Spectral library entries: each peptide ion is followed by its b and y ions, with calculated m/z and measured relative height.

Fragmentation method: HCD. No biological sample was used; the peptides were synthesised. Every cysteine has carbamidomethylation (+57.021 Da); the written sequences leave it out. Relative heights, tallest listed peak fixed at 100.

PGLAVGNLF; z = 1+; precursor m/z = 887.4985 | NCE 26
722.420 = 100 b8
438.271 = 93 b5
339.203 = 74 b4
609.336 = 51 b7
495.293 = 34 b6
549.303 = 31 y5
268.166 = 23 b3
620.340 = 20 y6
733.424 = 9 y7
166.086 = 7 y1

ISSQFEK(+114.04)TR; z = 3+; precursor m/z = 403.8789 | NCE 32
794.416 = 100 y5
647.347 = 70 y4
518.305 = 68 y3
276.167 = 47 y2
175.119 = 23 y1
201.123 = 17 b2
922.474 = 13 y6
416.214 = 6 b4
397.711 = 5 y5++
505.257 = 2 y7++
324.177 = 1 y4++
548.773 = 1 y8++
563.282 = 1 b5

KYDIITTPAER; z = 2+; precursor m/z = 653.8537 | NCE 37
787.431 = 100 y7
674.347 = 99 y6
1015.542 = 82 y9
900.515 = 60 y8
175.119 = 50 y1
1178.605 = 47 y10
472.251 = 41 y4
407.193 = 31 b3
573.299 = 24 y5
292.166 = 15 b2
520.277 = 15 b4
304.162 = 4 y2
633.361 = 4 b5
375.199 = 1 y3

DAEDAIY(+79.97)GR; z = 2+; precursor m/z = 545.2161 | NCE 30
475.170 = 100 y3
774.318 = 94 y6
659.291 = 80 y5
588.254 = 72 y4
187.071 = 66 b2
316.114 = 23 b3
903.361 = 20 y7
232.140 = 15 y2
502.178 = 13 b5
431.141 = 12 b4
175.119 = 9 y1
294.631 = 7 y4++
330.149 = 7 y5++

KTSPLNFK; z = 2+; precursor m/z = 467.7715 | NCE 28
806.441 = 100 y7
705.393 = 71 y6
618.361 = 38 y5
147.113 = 16 y1
788.430 = 16 b7
408.224 = 11 y3
230.150 = 8 b2
294.181 = 8 y2
641.362 = 5 b6
309.684 = 3 y5++
317.182 = 3 b3
521.308 = 3 y4
321.184 = 2 b6++
261.158 = 1 y4++

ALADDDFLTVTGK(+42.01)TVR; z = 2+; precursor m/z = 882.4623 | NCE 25
903.526 = 100 y8
703.410 = 76 y6
1016.610 = 53 y9
802.478 = 46 y7
602.362 = 36 y5
748.315 = 20 b7
1163.678 = 19 y10
185.128 = 17 b2
375.235 = 15 y3
861.399 = 15 b8
1278.705 = 12 y11
601.246 = 10 b6
1508.759 = 10 y13
1393.732 = 9 y12
256.166 = 7 b3
371.193 = 7 b4
486.219 = 7 b5
962.447 = 7 b9
1579.796 = 7 y14
175.119 = 5 y1
545.341 = 5 y4
274.187 = 4 y2
1162.563 = 4 b11
1061.515 = 3 b10
1389.690 = 1 b13

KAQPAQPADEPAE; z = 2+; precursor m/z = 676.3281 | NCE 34
316.150 = 100 y3
624.346 = 44 b6
1036.506 = 33 b10
728.310 = 24 y7
328.198 = 23 b3
219.098 = 18 y2
148.060 = 11 y1
496.288 = 11 b5
907.463 = 11 b9
792.436 = 7 b8
445.193 = 3 y4
200.139 = 2 b2
312.677 = 2 b6++
361.203 = 2 b7++
518.757 = 2 b10++
1024.458 = 2 y10
425.251 = 1 b4
567.283 = 1 b11++
721.399 = 1 b7
1204.596 = 1 b12

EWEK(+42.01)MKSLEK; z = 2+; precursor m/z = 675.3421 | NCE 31
1034.555 = 100 y8
735.407 = 81 y6
147.113 = 76 y1
905.512 = 76 y7
476.271 = 58 y4
604.366 = 56 y5
610.821 = 52 y9++
276.155 = 34 y2
517.781 = 34 y8++
316.129 = 26 b2
453.260 = 24 y7++
389.239 = 18 y3
1203.571 = 18 b9
1074.529 = 12 b8
615.277 = 10 b4
445.172 = 5 b3
746.318 = 5 b5
961.445 = 5 b7

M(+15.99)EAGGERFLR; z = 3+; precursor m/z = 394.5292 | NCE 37
175.119 = 100 y1
417.733 = 79 y7++
453.251 = 74 y8++
435.271 = 56 y3
296.190 = 33 y4++
288.203 = 29 y2
389.222 = 28 y6++
517.773 = 15 y9++
360.711 = 11 y5++
277.085 = 3 b2
348.122 = 2 b3

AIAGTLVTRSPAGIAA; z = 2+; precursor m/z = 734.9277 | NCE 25
598.343 = 100 b13++
843.468 = 45 y9
942.537 = 44 y10
654.885 = 43 b14++
1195.679 = 40 b13
185.128 = 36 b2
161.092 = 30 y2
414.235 = 28 b5
527.319 = 23 b6
1055.621 = 23 y11
970.568 = 22 b10
499.287 = 19 y6
690.404 = 19 b15++
883.536 = 19 b9
742.421 = 16 y8
256.166 = 15 b3
586.320 = 15 y7
1284.727 = 15 y14
626.387 = 14 b7
1213.690 = 13 y13
1138.658 = 12 b12
1308.763 = 11 b14
569.833 = 10 b12++
313.187 = 9 b4
1156.668 = 7 y12
331.198 = 6 y4
442.272 = 6 b9++
274.176 = 5 y3
485.788 = 5 b10++
642.867 = 5 y14++
534.314 = 4 b11++
727.435 = 4 b8
528.314 = 3 y11++
607.349 = 3 y13++
699.409 = 2 y15++
1067.621 = 2 b11